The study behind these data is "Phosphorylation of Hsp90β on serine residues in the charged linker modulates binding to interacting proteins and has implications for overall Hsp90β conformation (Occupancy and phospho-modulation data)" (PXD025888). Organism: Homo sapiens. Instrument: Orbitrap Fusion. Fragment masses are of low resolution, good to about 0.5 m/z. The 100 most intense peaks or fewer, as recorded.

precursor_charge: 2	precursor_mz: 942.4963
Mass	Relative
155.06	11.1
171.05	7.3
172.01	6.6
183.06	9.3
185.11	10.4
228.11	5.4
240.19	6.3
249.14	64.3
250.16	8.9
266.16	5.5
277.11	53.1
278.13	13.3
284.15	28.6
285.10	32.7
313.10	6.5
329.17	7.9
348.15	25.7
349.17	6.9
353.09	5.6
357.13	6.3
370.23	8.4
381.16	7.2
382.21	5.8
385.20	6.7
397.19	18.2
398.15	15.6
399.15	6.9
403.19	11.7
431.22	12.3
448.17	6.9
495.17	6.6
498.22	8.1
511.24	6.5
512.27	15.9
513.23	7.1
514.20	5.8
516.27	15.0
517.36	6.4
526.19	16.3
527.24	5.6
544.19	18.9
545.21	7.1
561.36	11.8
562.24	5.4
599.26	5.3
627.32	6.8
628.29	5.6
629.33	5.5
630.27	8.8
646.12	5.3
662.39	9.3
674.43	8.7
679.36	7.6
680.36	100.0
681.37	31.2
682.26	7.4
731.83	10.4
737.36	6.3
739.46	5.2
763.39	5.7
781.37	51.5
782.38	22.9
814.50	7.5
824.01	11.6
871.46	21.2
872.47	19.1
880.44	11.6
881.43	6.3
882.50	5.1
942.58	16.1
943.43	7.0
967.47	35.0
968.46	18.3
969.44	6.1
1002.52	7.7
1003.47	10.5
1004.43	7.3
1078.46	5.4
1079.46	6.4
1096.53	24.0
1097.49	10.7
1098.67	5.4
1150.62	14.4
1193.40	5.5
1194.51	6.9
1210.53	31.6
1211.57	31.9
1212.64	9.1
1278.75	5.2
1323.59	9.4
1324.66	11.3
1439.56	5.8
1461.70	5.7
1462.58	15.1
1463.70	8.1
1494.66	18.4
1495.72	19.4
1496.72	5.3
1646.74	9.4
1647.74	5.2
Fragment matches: 155.06 y(1) +K(+8.01), 284.15 y(2) +E, 397.19 y(3) +L, 512.27 y(4) +D, 680.36 y(6) +PA, 781.37 y(7) +T, 880.44 y(8) +V, 967.47 y(9) +S, 1096.53 y(10) +E, 1210.53 y(11) +N, 1323.59 y(12) +L, 1494.66 y(14) +GN, 277.11 b(2) +LY, 561.36 b(5) +IGN, 674.43 b(6) +L, 1004.43 b(9) +NES, 266.16 y(2)-H2O, 495.17 y(4)-NH3, 763.39 y(7)-H2O, 1078.46 y(10)-H2O, 1079.46 y(10)-NH3, 544.19 b(5)-NH3, 249.14 a(2), 662.39 y(12)++ or y(6)-H2O, 513.23 y(4) M+1, 545.21 b(5)-NH3 M+1, 562.24 b(5) M+1, 681.37 y(6) M+1, 782.38 y(7) M+1, 881.43 y(8) M+1, 968.46 y(9) M+1, 1097.49 y(10) M+1, 1495.72 y(14) M+1
Candidate sequences: {"LYIGNLNESVTPADLEK(+8.01)": "very strong"}
PTMs: a heavy SILAC label on K17; Chemical formula: C77[13C]6H134N18[15N]2O29; Calculated monoisotopic mass: 1882.9768 Da; Intensity explained: 52%; Protein's organism: Homo sapiens; Neutral mass: 1882.978 Da; Residues the ladder does not order: L1-Y2, G4-N5, P12-A13